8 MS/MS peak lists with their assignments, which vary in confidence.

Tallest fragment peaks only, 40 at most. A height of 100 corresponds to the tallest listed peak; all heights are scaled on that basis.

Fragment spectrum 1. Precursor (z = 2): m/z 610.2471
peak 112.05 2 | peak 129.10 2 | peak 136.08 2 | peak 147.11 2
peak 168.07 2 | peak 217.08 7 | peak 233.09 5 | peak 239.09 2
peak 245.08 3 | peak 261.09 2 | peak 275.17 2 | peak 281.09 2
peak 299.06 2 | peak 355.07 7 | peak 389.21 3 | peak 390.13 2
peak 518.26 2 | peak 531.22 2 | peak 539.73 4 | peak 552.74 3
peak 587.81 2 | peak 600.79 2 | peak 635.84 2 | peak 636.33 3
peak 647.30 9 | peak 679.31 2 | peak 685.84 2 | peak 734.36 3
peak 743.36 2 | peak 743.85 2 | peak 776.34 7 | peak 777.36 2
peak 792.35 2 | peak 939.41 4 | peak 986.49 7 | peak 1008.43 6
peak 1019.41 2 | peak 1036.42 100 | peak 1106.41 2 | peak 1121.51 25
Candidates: {"LS[Phospho]YEEENQK": 0.99}
Fragment assignments:
m/z 147.11: y1
m/z 275.17: y2
m/z 389.21: y3
m/z 518.26: y4
m/z 647.30: y5
m/z 776.34: y6
m/z 939.41: y7
m/z 1106.41: y8
m/z 281.09: b2
m/z 129.10: y1-H2O
m/z 1008.43: y8-H3PO4
m/z 136.08: immonium Y
m/z 777.36: y6 M+1

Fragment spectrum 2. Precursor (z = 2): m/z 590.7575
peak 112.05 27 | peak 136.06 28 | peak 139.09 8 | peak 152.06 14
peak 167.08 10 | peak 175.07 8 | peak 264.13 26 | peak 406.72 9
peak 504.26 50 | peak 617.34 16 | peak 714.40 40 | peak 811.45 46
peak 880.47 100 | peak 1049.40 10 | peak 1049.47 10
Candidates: {"SDS[Phospho]PPIPTMR": 0.90, "S[Phospho]DSPPIPTMR": 0.05}
The fragments leave the site open.
Fragment assignments (top candidate):
m/z 504.26: y4
m/z 617.34: y5
m/z 714.40: y6
m/z 811.45: y7
m/z 880.47: y8-H3PO4
m/z 175.07: a2

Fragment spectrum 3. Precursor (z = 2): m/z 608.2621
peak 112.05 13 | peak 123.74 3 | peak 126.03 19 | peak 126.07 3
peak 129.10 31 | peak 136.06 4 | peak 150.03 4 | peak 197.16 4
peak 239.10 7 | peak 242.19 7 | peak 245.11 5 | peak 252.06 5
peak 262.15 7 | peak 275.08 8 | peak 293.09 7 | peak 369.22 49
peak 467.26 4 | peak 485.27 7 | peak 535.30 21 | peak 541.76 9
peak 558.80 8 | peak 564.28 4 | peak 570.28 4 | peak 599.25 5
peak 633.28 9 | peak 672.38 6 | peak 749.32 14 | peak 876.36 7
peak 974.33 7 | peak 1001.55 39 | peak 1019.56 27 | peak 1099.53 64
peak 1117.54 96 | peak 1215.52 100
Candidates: {"KLSSS[Phospho]PS[Phospho]PPR": 0.40, "KLS[Phospho]SSPS[Phospho]PPR": 0.25, "KLSS[Phospho]SPS[Phospho]PPR": 0.20}
The fragments leave the site open.
Fragment assignments (top candidate):
m/z 369.22: y3
m/z 633.28: y5
m/z 974.33: y8
m/z 242.19: b2
m/z 535.30: y5-H3PO4
m/z 876.36: y8-H3PO4
m/z 485.27: b5-H3PO4
m/z 749.32: b7-H3PO4
m/z 599.25: precursor-H2O++
m/z 1215.52: precursor

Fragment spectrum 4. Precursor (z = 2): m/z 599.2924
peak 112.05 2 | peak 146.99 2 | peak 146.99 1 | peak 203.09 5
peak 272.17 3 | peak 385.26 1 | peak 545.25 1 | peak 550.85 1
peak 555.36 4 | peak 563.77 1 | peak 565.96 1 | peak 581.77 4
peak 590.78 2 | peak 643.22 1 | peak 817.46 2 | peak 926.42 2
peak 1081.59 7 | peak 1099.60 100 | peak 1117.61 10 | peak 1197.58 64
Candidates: {"RGS[Phospho]FDGLIPR": 0.90}
Fragment assignments:
m/z 272.17: y2
m/z 385.26: y3
m/z 555.36: y5
m/z 817.46: y7
m/z 643.22: b5
m/z 926.42: b8
m/z 545.25: b5-H3PO4
m/z 590.78: precursor-NH3++
m/z 1197.58: precursor

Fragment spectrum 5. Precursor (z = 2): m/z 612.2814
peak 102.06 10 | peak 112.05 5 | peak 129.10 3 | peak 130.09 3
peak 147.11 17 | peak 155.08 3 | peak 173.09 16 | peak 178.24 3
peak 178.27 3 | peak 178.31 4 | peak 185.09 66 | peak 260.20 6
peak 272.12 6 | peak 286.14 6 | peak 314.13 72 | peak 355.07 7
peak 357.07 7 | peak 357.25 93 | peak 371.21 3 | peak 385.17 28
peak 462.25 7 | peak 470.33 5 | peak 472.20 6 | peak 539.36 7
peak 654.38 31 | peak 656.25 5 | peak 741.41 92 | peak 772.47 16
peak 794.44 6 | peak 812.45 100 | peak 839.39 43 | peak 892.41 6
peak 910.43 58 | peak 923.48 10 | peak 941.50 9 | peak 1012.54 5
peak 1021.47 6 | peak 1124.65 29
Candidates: {"[Acetyl]-AAEASDS[Phospho]LPLK": 0.99}
Fragment assignments:
m/z 147.11: y1
m/z 260.20: y2
m/z 357.25: y3
m/z 470.33: y4
m/z 839.39: y7
m/z 910.43: y8
m/z 185.09: b2
m/z 314.13: b3
m/z 385.17: b4
m/z 129.10: y1-H2O
m/z 130.09: y1-NH3
m/z 539.36: y5-H3PO4
m/z 654.38: y6-H3PO4
m/z 741.41: y7-H3PO4
m/z 371.21: y7-H3PO4++
m/z 812.45: y8-H3PO4
m/z 892.41: y8-H2O
m/z 941.50: y9-H3PO4
m/z 1012.54: y10-H3PO4
m/z 656.25: b7-H3PO4
m/z 286.14: a3
m/z 272.12: internal AEA
m/z 102.06: immonium E

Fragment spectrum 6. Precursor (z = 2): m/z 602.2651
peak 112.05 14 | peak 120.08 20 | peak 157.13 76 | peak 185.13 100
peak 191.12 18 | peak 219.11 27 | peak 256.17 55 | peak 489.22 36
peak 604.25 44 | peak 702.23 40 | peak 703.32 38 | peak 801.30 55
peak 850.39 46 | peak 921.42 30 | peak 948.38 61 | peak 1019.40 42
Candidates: {"ALAFVDMNS[Phospho]R": 0.99}
Fragment assignments:
m/z 702.23: y5
m/z 801.30: y6
m/z 948.38: y7
m/z 1019.40: y8
m/z 185.13: b2
m/z 256.17: b3
m/z 489.22: y4-H3PO4
m/z 604.25: y5-H3PO4
m/z 703.32: y6-H3PO4
m/z 850.39: y7-H3PO4
m/z 921.42: y8-H3PO4
m/z 157.13: a2
m/z 191.12: internal AF-CO
m/z 219.11: internal AF
m/z 120.08: immonium F

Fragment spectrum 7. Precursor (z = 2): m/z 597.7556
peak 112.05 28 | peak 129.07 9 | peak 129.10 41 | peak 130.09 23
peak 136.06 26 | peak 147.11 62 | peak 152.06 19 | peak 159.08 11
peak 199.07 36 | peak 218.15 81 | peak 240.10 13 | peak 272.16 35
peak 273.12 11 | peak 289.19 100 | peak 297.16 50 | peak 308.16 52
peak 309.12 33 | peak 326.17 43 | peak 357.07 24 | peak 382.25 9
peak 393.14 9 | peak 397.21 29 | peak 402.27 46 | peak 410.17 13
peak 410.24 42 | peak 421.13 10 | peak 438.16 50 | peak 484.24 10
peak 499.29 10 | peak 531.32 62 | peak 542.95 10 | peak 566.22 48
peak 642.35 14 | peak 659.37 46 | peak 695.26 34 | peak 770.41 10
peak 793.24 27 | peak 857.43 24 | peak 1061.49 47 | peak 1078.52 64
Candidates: {"[Gln->pyro-Glu]-QQS[Phospho]EQELAAK": 0.99}
Fragment assignments:
m/z 147.11: y1
m/z 218.15: y2
m/z 289.19: y3
m/z 402.27: y4
m/z 531.32: y5
m/z 659.37: y6
m/z 240.10: b2
m/z 793.24: b6
m/z 129.10: y1-H2O
m/z 130.09: y1-NH3
m/z 272.16: y3-NH3
m/z 642.35: y6-NH3
m/z 770.41: y7-H2O
m/z 857.43: y8-H3PO4
m/z 309.12: b3-H3PO4
m/z 438.16: b4-H3PO4
m/z 566.22: b5-H3PO4
m/z 695.26: b6-H3PO4

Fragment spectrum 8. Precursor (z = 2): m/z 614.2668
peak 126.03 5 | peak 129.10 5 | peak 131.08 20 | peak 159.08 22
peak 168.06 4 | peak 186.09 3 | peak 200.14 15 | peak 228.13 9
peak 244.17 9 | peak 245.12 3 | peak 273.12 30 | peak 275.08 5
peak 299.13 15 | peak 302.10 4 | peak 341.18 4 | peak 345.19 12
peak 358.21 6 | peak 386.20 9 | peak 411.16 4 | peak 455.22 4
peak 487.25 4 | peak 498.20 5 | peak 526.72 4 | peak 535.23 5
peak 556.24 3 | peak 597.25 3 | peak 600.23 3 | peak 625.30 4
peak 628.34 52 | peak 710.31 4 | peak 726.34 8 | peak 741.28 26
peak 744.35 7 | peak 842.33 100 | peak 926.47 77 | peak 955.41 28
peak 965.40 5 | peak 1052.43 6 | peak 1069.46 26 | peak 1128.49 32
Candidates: {"SANLTNESS[Phospho]PK": 0.95}
Fragment assignments:
m/z 244.17: y2
m/z 411.16: y3
m/z 498.20: y4
m/z 741.28: y6
m/z 842.33: y7
m/z 955.41: y8
m/z 1069.46: y9
m/z 535.23: y9++
m/z 159.08: b2
m/z 273.12: b3
m/z 386.20: b4
m/z 487.25: b5
m/z 129.10: y1-H2O
m/z 744.35: y7-H3PO4
m/z 1052.43: y9-NH3
m/z 526.72: y9-NH3++
m/z 131.08: a2
m/z 245.12: a3
m/z 358.21: a4
m/z 186.09: internal AN
m/z 200.14: internal NL-CO
m/z 228.13: internal NL

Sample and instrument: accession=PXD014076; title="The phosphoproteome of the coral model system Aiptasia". This sample is of Exaiptasia diaphana origin. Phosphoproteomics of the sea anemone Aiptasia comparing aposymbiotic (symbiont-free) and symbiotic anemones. Conditions of this sample: material: whole anemones; extract: TiO2 phosphopeptide enrichment after high pH fractionation. For digestion, trypsin was used. The software merged each recognised isotope cluster into one peak at charge 1.